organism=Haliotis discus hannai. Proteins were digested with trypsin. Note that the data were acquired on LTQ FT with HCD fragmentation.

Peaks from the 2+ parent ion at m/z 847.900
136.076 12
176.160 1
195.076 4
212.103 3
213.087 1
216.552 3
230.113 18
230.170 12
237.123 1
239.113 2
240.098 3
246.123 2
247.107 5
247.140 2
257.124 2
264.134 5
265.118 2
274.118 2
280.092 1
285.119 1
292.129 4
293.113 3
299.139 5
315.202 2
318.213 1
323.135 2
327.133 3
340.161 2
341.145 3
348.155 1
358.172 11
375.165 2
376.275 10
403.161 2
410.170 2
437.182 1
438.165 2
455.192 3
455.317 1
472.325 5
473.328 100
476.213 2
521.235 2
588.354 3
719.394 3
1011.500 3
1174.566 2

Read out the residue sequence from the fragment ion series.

The precursor is at m/z 847.900, its charge is 2+, and its neutral mass is 1693.785 Da.

Reading from the C-terminal end, the y series starts at water plus a proton (19.018):
y1 376.275: +357.257 = K(+229.16)
y2 473.328: +97.053 = P
y3 588.354: +115.026 = D
y4 719.394: +131.040 = M
y6 1011.500: +292.106 = a gap consistent with E + Y
y7 1174.566: +163.066 = Y
Delta (MH+ - last y): 520.23 = residues left unassigned

The b ladder begins at 1.007 (a proton) and is read from the N-terminus:
b2 230.113: +229.106 = a gap consistent with Q + T
b3 358.172: +128.059 = Q
b4 521.235: +163.063 = Y

Reading, N- to C-terminus: <gap 229.106>QYY<gap 292.106>MDPK[TMT6plex] (unresolved stretches are given as masses).

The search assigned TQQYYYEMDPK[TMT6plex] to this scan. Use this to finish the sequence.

Gap 229.106 -> TQ (229.106)
Gap 292.106 -> YE (292.106)
Its calculated mass is 1693.786 Da, and the precursor gives 1693.785.

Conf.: very strong
Explained peaks: 473.328 [y2], 230.113 [b2], 136.076 [imm. Y], 230.170 [tag ion], 358.172 [b3], 376.275 [y1], 264.134 [internal QY-28], 299.139 [internal YY-28], 292.129 [internal QY], 588.354 [y3], 341.145 [b3-17], 327.133 [internal YY], 293.113 [internal YE], 1011.500 [y6], 719.394 [y4], 455.192 [internal QYY], 212.103 [b2-18], 521.235 [b4], 257.124 [internal QQ], 340.161 [b3-18], 265.118 [internal YE-28], 1174.566 [y7], 213.087 [b2-17], 455.317 [y2-18]